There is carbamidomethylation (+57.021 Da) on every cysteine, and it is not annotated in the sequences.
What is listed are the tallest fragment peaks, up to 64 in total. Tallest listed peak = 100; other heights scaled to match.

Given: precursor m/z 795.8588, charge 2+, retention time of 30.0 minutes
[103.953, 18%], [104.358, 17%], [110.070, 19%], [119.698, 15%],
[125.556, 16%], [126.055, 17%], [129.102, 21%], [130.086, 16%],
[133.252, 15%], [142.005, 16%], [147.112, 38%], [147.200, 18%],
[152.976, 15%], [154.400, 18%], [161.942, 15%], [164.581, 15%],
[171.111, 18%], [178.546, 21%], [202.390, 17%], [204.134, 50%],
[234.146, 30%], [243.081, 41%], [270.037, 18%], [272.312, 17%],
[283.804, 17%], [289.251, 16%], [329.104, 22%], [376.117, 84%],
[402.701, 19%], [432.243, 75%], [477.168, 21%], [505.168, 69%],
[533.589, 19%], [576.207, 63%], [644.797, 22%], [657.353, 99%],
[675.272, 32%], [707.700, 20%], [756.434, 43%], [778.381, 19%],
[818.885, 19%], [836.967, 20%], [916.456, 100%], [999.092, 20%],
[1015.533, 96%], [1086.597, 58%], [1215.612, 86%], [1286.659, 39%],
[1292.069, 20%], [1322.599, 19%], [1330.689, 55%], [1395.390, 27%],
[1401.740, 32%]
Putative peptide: [Acetyl]-M[Oxidation]ADEAVCVGPAPTSK, probability 99%
Mods: acetylation on the N-terminus and oxidation on M1
Calculated mass: 1589.7065 Da
Matched intensity: 53%
Precursor neutral mass: 1589.703 Da
Residues the ladder does not order: M1-D3, G9-A11, P12-T13
Annotated peaks: 147.112 = y1 | 234.146 = y2 | 432.243 = y4 | 657.353 = y7 | 756.434 = y8 | 916.456 = y9 | 1015.533 = y10 | 1215.612 = y12 | 376.117 = b3 | 505.168 = b4 | 576.207 = b5 | 675.272 = b6 | 129.102 = y1-H2O | 130.086 = y1-NH3 | 243.081 = b2-H2O | 477.168 = a4

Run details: Species of origin: Homo sapiens. Cleavage enzyme: trypsin. Precursor fragmentation: HCD.